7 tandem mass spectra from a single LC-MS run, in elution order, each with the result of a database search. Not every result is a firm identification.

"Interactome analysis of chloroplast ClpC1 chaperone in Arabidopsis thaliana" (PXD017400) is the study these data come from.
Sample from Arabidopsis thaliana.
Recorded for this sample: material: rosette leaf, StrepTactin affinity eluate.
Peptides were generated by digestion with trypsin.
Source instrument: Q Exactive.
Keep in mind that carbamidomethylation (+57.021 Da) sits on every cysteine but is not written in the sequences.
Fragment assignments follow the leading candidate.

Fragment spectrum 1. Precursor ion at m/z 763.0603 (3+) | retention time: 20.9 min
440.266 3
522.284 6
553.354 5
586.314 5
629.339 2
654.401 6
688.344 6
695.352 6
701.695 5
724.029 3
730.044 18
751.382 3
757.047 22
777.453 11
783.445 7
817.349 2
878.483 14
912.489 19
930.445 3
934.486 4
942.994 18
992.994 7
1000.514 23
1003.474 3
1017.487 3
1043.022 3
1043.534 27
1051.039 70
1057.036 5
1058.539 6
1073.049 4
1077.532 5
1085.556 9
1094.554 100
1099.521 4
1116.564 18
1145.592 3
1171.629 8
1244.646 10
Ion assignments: y3 (440.266) | y4 (553.354) | y9++ (586.314) | y5 (654.401) | b12++ (688.344) | prec-H2O+++ (757.047) | y12++ (777.453) | y6 (783.445) | y14++ (878.483) | y7 (912.489) | y15-NH3++ (934.486) | y15++ (942.994) | b17++ (992.994) | y16++ (1000.514) | b9 (1003.474) | y8 (1043.534) | y17++ (1051.039) | b18++ (1057.036) | y18-H2O++ (1085.556) | y18++ (1094.554) | b10-NH3 (1099.521) | b10 (1116.564) | y9 (1171.629) | b11 (1244.646)
Possible sequences:
- VSTDESDRLLKMEETLHKR | confident
Modifications: none
Precursor mass error: -2.1 ppm
From protein: Chaperone protein ClpC1, chloroplastic (CLPC1, Q9FI56)
Precursor neutral mass: 2286.159 Da
Stretches of unproven order: S6-D7, R8-L9

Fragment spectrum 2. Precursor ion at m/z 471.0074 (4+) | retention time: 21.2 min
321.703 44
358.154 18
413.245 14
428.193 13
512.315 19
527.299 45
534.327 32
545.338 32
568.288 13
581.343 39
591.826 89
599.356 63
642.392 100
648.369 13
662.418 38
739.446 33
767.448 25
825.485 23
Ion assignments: y7++ (413.245) | y9++ (527.299) | y5 (534.327) | b5-H2O (568.288) | y10++ (591.826) | y11++ (648.369) | y6 (662.418) | y7 (825.485)
Possible sequences:
- KLPCSLEDLYKGTTKK | probable
Modifications: only the fixed ones
Precursor mass error: -3.8 ppm
Precursor neutral mass: 1880.000 Da
Stretches of unproven order: K1-S5, D8-L9, G12-K16

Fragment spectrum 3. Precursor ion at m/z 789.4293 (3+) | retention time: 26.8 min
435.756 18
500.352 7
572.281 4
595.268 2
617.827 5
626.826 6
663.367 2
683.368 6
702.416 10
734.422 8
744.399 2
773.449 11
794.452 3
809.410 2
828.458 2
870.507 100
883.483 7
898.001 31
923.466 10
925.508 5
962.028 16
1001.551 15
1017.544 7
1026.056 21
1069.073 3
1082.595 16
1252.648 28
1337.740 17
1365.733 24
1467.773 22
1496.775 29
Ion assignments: y8++ (435.756) | y4 (500.352) | b5 (572.281) | b12-H2O++ (617.827) | b12++ (626.826) | b13++ (683.368) | y6 (702.416) | y7 (773.449) | y8 (870.507) | y17++ (898.001) | y18++ (962.028) | y9 (1001.551) | y19-NH3++ (1017.544) | y19++ (1026.056) | y20++ (1082.595) | b12 (1252.648) | a13 (1337.740) | b13 (1365.733) | b14 (1496.775)
Possible sequences:
- AMIQQPRVPSSGLMPASDVLIR | probable
Modifications: none
Precursor mass error: +2.1 ppm
Precursor neutral mass: 2365.266 Da
Stretches of unproven order: A1-M2, P6-G12, S17-D18, V19-R22

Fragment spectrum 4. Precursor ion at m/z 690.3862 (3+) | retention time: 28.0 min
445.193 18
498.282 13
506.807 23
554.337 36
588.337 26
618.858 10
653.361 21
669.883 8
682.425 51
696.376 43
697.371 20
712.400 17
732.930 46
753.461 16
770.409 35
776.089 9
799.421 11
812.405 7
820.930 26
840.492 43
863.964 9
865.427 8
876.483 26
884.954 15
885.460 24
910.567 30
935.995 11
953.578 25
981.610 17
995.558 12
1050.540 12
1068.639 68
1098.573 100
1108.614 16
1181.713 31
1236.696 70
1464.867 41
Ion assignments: int PKNTLK (682.425) | y13++ (732.930) | y16++ (876.483) | y8 (910.567) | y9 (981.610) | y10 (1068.639) | y11 (1181.713) | y13 (1464.867)
Possible sequences:
- FAVADTPWISAPKNTLKPL | probable
Modifications: none
Precursor mass error: +0.5 ppm
Precursor neutral mass: 2068.137 Da
Stretches of unproven order: F1-V3, A4-T6, P7-W8, P12-L19

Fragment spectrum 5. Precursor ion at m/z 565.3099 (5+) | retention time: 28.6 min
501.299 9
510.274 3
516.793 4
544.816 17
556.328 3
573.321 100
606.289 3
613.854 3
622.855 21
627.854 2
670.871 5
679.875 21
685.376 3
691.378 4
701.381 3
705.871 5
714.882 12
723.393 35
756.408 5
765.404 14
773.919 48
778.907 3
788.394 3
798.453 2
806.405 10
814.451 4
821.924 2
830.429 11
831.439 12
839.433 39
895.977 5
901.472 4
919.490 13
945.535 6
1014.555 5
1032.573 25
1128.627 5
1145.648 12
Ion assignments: y9++ (501.299) | b9++ (516.793) | y10++ (544.816) | y5-NH3 (556.328) | b10++ (573.321) | y12-H2O++ (613.854) | y12++ (622.855) | y13-H2O++ (670.871) | y13++ (679.875) | y6-NH3 (685.376) | y14-NH3++ (714.882) | y14++ (723.393) | y15-NH3++ (765.404) | y15++ (773.919) | b7-H2O (788.394) | y7-NH3 (798.453) | b7 (806.405) | b15-H2O++ (830.429) | b24+++ (831.439) | b15++ (839.433) | y17++ (895.977) | b8-H2O (901.472) | b8 (919.490) | b9-H2O (1014.555) | b9 (1032.573) | b10-NH3 (1128.627) | b10 (1145.648)
Possible sequences:
- TVDFKNTLLIMTSNVGSSVIEKGGRR | probable
Modifications: none
Precursor mass error: +0.4 ppm
Precursor neutral mass: 2821.513 Da
Stretches of unproven order: T1-T7, S18-G24

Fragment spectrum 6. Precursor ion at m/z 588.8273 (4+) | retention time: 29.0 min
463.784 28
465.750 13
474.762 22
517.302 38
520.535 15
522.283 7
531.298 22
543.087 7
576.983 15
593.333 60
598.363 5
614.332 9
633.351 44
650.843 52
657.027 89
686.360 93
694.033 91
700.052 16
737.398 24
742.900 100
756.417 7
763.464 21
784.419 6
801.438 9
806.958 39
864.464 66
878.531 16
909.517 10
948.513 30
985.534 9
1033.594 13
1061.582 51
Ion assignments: y9++ (463.784) | y11++ (593.333) | y17+++ (614.332) | y18+++ (633.351) | y12++ (650.843) | y19+++ (657.027) | y13++ (686.360) | y21+++ (737.398) | y14++ (742.900) | y15++ (806.958) | y16++ (864.464) | y9-NH3 (909.517)
Possible sequences:
- AALQAGIDKLADCVGLTLGPRGR | confident
Modifications: only the fixed ones
Precursor mass error: +2.4 ppm
Precursor neutral mass: 2351.280 Da
Stretches of unproven order: L3-Q4, C13-V14, G15-R23

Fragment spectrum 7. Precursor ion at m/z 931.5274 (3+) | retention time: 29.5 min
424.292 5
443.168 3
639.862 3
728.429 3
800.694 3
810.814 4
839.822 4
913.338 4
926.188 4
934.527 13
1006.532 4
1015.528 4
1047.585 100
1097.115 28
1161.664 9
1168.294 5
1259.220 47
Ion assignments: int PVKV (424.292) | y12++ (728.429) | y22+++ (839.822) | y16++ (934.527) | y18++ (1047.585) | y19++ (1097.115) | y22++ (1259.220)
Possible sequences:
- FQPVKVPEPTVDETIQILKGLRER | possible
Precursor neutral mass: 2791.560 Da